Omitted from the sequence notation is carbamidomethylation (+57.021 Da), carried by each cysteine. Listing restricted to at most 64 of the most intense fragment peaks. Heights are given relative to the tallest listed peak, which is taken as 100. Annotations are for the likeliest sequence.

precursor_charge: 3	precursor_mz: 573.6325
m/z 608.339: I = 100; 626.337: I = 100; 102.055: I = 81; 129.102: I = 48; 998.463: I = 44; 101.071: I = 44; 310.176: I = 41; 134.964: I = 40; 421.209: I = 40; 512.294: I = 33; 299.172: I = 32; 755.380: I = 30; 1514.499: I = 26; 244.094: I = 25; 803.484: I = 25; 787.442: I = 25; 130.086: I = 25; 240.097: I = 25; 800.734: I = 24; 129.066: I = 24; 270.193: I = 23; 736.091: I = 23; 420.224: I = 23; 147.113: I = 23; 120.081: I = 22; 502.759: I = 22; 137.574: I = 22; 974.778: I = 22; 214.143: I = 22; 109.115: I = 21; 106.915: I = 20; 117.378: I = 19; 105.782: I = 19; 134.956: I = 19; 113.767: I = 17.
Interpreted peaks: y5 at 608.339, b6 at 626.337, imm(E) at 102.055, y1-H2O at 129.102, b9 at 998.463, imm(Q) at 101.071, y2 at 310.176, y3-NH3 at 421.209, b5 at 512.294, internal GIQ at 299.172, b7 at 755.380, y1-NH3 at 130.086, b2 at 270.193, y3-H2O at 420.224, y1 at 147.113
Candidate peptides:
1) LRNAGNEQDLGIQYK [confident]
Explained intensity: 60%
Cleavages seen: 8 of 14
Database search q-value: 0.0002
Species: Mus musculus
Order not shown by the fragments: L1-R2, N3-G5, Q8-D9, G11-Q13

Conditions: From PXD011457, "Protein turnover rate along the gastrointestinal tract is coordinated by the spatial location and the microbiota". The biological material was derived from Mus musculus. Recorded for this sample: fraction: SAX fraction pH 11. The proteins had been digested by trypsin. Fragmentation by HCD.